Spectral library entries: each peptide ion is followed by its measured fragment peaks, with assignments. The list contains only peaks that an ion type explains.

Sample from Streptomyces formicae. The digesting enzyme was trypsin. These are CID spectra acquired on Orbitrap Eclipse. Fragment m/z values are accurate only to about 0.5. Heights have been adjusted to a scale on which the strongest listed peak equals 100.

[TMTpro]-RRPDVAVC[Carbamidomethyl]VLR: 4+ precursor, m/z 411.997
175.04(10.1) = y1
288.17(33.3) = y2
333.95(100.0) = b6^3
357.59(63.5) = b3^2
366.90(70.9) = b7^3
387.30(44.7) = y3
388.29(13.7) = y3 M+1
420.29(26.6) = b8^3
500.30(40.1) = b6^2
547.31(70.0) = y4
548.27(17.3) = y4 M+1
549.85(38.2) = b7^2
646.41(11.5) = y5
816.51(27.1) = y7
817.49(12.1) = y7 M+1
Estimated probability: 0.99

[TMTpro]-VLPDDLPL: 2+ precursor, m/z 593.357
229.16(35.3) = y2
404.28(2.6) = b1
517.40(3.6) = b2
669.28(2.2) = y6
844.45(3.6) = b5
957.60(100.0) = b6
958.50(5.0) = b6 M+1
Estimated probability: 0.99

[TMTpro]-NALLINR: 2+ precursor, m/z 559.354
175.14(17.6) = y1
272.14(25.7) = y2-NH3
289.11(7.1) = y2
385.18(13.1) = y3-NH3
402.24(8.5) = y3
419.26(20.7) = b1
490.29(18.3) = b2
515.36(17.9) = y4
550.38(93.1) = prec-H2O^2
603.40(48.2) = b3
628.48(15.3) = y5
699.49(26.3) = y6
716.52(100.0) = b4
717.40(8.0) = b4 M+1
829.56(70.8) = b5
943.62(69.9) = b6
944.56(12.2) = b6 M+1
Estimated probability: 0.99